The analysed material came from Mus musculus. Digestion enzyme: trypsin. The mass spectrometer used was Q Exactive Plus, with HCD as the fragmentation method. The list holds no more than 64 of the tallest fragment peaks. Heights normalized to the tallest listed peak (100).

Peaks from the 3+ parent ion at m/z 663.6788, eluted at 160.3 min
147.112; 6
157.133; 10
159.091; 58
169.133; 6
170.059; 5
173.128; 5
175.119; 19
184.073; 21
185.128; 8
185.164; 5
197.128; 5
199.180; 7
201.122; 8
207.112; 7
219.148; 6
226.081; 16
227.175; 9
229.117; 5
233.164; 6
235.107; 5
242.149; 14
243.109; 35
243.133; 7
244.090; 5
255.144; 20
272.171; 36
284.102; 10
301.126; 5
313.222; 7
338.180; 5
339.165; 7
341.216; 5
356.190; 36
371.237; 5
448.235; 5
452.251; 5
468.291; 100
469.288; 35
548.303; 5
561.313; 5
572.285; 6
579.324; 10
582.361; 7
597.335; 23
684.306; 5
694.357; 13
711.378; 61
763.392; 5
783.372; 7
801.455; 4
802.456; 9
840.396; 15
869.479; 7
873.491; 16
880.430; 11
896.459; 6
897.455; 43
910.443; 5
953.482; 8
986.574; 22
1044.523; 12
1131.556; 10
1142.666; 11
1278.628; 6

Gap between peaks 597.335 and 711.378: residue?
Between the peaks lies a gap of 114.043, matching asparagine (N), for which the residue mass is 114.043.

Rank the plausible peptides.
{"NQLLLEFSFWNEPVPR": "99%"}

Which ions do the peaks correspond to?
W immonium	159.091
internal-PV-CO	169.133
y(1)	175.119
internal-PV	197.128
internal-LL-CO	199.180
internal-FS-CO	207.112
b(2)-NH3	226.081
internal-LL	227.175
internal-FS	235.107
internal-QL	242.149
b(2)	243.109
internal-LE	243.133
y(2)-NH3	255.144
y(2)	272.171
b(3)-H2O	338.180
b(3)-NH3	339.165
b(3)	356.190
y(3)	371.237
b(4)-NH3	452.251
y(4)	468.291
y(5)-H2O	579.324
b(5)	582.361
y(5)	597.335
y(6)-NH3	694.357
y(6)	711.378
y(7)-NH3	880.430
y(7)	897.455
y(8)	1044.523
y(9)	1131.556

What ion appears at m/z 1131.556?
m/z 1131.556 is due to y(9), that is, the last 9 residues (SFWNEPVPR), charge 1+.

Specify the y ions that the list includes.
y1, y2, y3, y4, y5, y6, y7, y8 and y9.

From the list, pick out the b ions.
b2, b3 and b5.